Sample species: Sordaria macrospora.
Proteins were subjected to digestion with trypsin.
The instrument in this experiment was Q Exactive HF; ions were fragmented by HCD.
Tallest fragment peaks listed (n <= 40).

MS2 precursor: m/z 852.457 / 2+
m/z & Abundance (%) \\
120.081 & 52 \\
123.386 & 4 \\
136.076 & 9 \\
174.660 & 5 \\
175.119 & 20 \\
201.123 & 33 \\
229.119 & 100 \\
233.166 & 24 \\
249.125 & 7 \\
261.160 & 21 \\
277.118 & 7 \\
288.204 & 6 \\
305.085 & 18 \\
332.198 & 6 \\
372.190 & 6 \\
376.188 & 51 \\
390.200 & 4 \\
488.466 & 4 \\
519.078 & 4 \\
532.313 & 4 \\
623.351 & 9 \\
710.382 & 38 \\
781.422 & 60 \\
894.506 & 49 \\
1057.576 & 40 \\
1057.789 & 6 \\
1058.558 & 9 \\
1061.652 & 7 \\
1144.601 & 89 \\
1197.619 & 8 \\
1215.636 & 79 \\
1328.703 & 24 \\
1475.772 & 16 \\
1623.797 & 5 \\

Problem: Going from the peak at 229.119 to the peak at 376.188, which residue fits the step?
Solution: The two peaks differ by 147.069; this matches phenylalanine (F), residue mass 147.068.

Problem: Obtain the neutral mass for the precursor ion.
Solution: Applying (m/z − 1.00728) × 2 yields 1702.899 Da.

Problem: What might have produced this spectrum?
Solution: VEFLASYLASSFTLR - almost certain, 99%

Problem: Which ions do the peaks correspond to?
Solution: 175.12 -> y1; 288.20 -> y2; 623.35 -> y5; 710.38 -> y6; 781.42 -> y7; 894.51 -> y8; 1057.58 -> y9; 1144.60 -> y10; 1215.64 -> y11; 229.12 -> b2; 376.19 -> b3; 1197.62 -> y11-H2O; 201.12 -> a2; 233.17 -> int FL-CO; 249.13 -> int FT; 261.16 -> int FL; 277.12 -> int EF; 332.20 -> int FLA; 372.19 -> int EFL-H2O; 390.20 -> int EFL; 120.08 -> imm F; 136.08 -> imm Y

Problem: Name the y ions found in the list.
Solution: y1, y2, y5, y6, y7, y8, y9, y10 and y11.

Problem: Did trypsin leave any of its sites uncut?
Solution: None.